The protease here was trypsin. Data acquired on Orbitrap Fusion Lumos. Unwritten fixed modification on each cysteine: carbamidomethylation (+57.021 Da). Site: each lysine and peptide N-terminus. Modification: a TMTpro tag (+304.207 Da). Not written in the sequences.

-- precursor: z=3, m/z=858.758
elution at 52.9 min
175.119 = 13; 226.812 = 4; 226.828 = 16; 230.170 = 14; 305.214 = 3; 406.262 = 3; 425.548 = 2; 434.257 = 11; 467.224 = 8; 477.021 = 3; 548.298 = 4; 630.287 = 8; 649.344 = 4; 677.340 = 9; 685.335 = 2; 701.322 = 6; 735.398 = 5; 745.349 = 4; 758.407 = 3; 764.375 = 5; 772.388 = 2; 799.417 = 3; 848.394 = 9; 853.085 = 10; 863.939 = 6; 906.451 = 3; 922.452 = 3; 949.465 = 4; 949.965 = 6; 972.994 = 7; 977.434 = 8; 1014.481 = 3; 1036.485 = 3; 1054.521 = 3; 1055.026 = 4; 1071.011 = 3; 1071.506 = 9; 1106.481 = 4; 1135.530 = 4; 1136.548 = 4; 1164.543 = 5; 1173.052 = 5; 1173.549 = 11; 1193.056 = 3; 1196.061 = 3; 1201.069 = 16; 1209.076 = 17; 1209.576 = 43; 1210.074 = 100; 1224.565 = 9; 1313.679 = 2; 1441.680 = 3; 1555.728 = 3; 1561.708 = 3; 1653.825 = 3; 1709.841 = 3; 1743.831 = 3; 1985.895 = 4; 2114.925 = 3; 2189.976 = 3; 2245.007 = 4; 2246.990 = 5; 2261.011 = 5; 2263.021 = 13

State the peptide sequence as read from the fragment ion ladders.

Precursor m/z = 858.758, charge = 3+, neutral mass = 2573.252 Da.

y ions in order from the C-terminus, measured from water plus a proton (19.018):
y1 175.119: +156.101 = R
y3 467.224: +292.105 = possibly E + Y
y4 630.287: +163.063 = Y
y5 701.322: +71.035 = A
y6 848.394: +147.072 = F
y7 977.434: +129.040 = E
y8 1106.481: +129.047 = E
y(n) 1709.841: +603.360 = an unresolved gap
Between the last y ion and the whole peptide (MH+): 864.42 = an unresolved gap

b series (read from the N-terminus; start 1.007, a proton):
b1 434.257: +433.250 = E with the terminal +304.21
b2 548.298: +114.041 = N
b3 677.340: +129.042 = E
b4 764.375: +87.035 = S
b(n) 1036.485: +272.110 = an unresolved gap

Across the two ladders, b 764.375 to the complement of y 1709.841: 101.05 = T
Across the two ladders, b 1036.485 to the complement of y 1709.841: 171.06 = possibly G + N
Across the two ladders, b 1036.485 to the complement of y 1106.481: 432.30 = K(+304.21)

These steps get as far as ENEST{171.06}KEEFAY{292.105}R, leaving the gaps open.

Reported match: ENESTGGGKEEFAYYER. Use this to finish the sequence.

The gap of 171.06 is GGG, calculated 171.064.
The gap of 292.105 is YE, calculated 292.106.
Calculated mass 2573.253 Da; observed 2573.252 Da.

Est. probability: 0.99
Peak identities: 175.119 (y1), 434.257 (b1), 853.085 (prec-NH3 3+), 848.394 (y6), 677.340 (b3), 977.434 (y7), 630.287 (y4), 467.224 (y3), 972.994 (b13 2+), 701.322 (y5), 949.965 (y14 2+ iso1), 863.939 (b11 2+), 764.375 (b4), 1106.481 (y8), 1055.026 (b14 2+ iso1), 548.298 (b2), 649.344 (a3), 949.465 (y14 2+), 305.214 (intact tag), 799.417 (b10 2+), 1054.521 (b14 2+), 406.262 (a1), 1709.841 (y12), 1071.011 (y16 2+), 1036.485 (b8)